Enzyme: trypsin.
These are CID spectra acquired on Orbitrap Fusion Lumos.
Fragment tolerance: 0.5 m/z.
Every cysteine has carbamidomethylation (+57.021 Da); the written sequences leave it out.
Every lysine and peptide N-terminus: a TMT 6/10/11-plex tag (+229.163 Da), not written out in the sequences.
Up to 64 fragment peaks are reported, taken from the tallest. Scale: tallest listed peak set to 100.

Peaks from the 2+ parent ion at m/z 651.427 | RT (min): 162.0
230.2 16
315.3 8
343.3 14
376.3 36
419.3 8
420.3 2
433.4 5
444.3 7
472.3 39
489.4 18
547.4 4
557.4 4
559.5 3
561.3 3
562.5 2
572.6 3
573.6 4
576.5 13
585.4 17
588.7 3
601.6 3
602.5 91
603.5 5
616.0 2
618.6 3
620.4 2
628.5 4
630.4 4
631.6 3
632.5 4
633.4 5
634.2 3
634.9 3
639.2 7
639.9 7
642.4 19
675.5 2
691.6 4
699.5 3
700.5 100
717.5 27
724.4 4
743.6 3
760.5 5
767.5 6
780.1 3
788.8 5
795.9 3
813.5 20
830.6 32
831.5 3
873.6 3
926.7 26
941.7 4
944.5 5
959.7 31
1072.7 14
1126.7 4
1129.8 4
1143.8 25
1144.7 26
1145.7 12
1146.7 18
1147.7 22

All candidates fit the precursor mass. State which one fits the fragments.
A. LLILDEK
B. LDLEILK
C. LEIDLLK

LEIDLLK, option C. How many b and y ions match? 5 for A, 8 for B and 12 for C.

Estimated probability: 99%
Assigned peaks: 700.5 = b4, 602.5 = y3, 472.3 = b2, 376.3 = y1, 830.6 = y5, 959.7 = y6, 717.5 = y4, 926.7 = b6, 813.5 = b5, 642.4 = parent-H2O 2+, 489.4 = y2, 585.4 = b3, 343.3 = b1, 315.3 = a1, 444.3 = a2, 603.5 = y3 M+1, 557.4 = a3, 941.7 = y6-H2O, 831.5 = y5 M+1, 699.5 = y4-H2O